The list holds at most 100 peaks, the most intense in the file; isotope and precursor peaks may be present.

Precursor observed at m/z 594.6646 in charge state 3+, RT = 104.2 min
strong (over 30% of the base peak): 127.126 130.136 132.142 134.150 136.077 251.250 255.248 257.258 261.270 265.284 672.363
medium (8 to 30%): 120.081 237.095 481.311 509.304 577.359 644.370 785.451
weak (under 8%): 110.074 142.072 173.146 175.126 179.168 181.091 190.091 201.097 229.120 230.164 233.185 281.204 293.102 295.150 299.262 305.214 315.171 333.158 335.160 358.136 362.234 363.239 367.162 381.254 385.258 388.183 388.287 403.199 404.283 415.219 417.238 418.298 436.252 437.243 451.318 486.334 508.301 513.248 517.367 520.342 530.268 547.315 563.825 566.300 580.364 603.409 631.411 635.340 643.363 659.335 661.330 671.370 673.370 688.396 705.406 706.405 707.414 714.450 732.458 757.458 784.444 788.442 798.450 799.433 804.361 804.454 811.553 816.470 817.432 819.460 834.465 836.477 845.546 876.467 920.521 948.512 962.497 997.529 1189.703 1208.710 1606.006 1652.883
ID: (+304.21)-GFYIYQEGS(-18.01)K(+304.21) [very likely, 85%]
Chemical formula: C72[13C]14H126N14[15N]4O22 | Matched intensity: 51% | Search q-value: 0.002 | Source protein: Trifunctional enzyme subunit alpha, mitochondrial (Hadha, G3GXQ3) | Position in protein: 635-644
Matched peaks: 451.318 (y1); 520.342 (y2); 577.359 (y3); 706.405 (y4); 834.465 (y5); 997.529 (y6); 362.234 (b1); 509.304 (b2); 672.363 (b3); 785.451 (b4); 948.512 (b5); 688.396 (y4-H2O); 817.432 (y5-NH3); 481.311 (a2); 644.370 (a3); 757.458 (a4); 920.521 (a5); 120.081 (imm F); 136.077 (imm Y); 305.214 (cleaved tag); 127.126 (reporter ion); 130.136 (reporter ion); 132.142 (reporter ion); 134.150 (reporter ion); 363.239 (b1 M+1); 673.370 (b3 M+1); 707.414 (y4 M+1)

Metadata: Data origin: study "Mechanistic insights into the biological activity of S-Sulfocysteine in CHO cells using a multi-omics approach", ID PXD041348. The biological source of the sample is Cricetulus griseus. The sample: run type: fraction series; strain: CHO-K1 GS; material: cells; extract: tryptic peptides, high pH reversed-phase fraction; fraction: fraction 3. The digesting enzyme was trypsin. The data come from timsTOF Pro.